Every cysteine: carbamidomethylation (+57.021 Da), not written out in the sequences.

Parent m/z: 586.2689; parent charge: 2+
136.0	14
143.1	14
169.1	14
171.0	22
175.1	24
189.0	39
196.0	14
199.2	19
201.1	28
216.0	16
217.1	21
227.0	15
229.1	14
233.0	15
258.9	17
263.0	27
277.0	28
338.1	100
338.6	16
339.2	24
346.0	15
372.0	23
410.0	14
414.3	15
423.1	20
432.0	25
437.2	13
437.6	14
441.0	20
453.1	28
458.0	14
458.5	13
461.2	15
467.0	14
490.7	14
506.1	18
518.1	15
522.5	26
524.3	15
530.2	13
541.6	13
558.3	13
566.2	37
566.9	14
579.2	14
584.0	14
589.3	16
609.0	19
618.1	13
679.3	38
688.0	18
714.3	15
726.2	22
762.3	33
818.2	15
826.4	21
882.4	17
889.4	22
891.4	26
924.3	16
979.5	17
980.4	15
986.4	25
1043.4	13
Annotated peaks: y1 +R at 175.1; y2 +Y at 338.1; y3 +D at 453.1; y4 +L at 566.2; y5 +L at 679.3; y6 +M[+15.9949] at 826.4; b2 +SE at 217.1; b3 +E at 346.0; b8-H2O at 979.5; a2 at 189.0; immonium Y at 136.0
ID: SEEM[+15.9949]LLDYR, high, 99%
Modifications: oxidation on M4; Molecular formula: C49H78N12O19S; Calculated mass: 1170.5227 Da; Precursor error: +0.5 ppm; Intensity explained: 27%; Source protein: Circadian clock oscillator protein KaiA (Tery_3803, Q10Y26); Organism: Trichodesmium erythraeum; Neutral mass: 1170.523 Da

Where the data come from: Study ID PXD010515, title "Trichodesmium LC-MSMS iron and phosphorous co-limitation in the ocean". The material is from Trichodesmium erythraeum IMS101. Sample conditions: strain: IMS101. Proteins were subjected to digestion with trypsin. Acquisition instrument: Orbitrap Fusion. The fragment scans are low resolution (about ±0.5 m/z).